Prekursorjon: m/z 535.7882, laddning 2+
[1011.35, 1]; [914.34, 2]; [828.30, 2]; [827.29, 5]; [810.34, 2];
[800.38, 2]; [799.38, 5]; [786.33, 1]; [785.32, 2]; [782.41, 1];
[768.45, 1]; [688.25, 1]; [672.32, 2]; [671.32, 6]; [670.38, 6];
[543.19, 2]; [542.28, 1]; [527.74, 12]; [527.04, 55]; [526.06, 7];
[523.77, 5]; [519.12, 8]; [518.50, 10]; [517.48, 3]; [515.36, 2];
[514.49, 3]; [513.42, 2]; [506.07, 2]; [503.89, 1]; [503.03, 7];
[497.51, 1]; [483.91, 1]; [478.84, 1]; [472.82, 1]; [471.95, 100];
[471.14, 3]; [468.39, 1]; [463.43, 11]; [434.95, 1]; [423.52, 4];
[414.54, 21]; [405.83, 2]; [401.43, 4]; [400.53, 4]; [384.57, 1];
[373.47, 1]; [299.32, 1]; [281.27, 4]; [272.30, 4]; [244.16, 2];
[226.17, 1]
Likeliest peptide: RDEAAQRPK (99%)
Modifications: none
Chemical formula: C43H75N17O15
Precursor mass error: -0.9 ppm
Cleavages seen: 4 of 8
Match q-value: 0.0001
From protein: Endophilin-A (BEMITA_LOCUS7145, A0A9P0CA54)
Residues: 247-255
Protein's organism: Bemisia tabaci
Precursor neutral mass: 1069.562 Da
Order taken from the database: R1-E3, A5-Q6, P8-K9
Ion assignments:
- y6, 670.38
- b4, 471.95
- b6, 671.32
- b7, 827.29
- b7++, 414.54
- b5-NH3, 526.06
- precursor-H2O++, 527.04
- precursor-NH3++, 527.74
- b4 isotope, 472.82
- b6 isotope, 672.32
- b7 isotope, 828.30

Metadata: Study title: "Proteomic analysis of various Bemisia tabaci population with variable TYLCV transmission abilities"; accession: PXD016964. The sample is from Bemisia tabaci. Cleaved with trypsin. The experiment used LTQ Orbitrap Velos as its mass spectrometer. Low-resolution MS/MS; allow 0.5 m/z on fragment masses.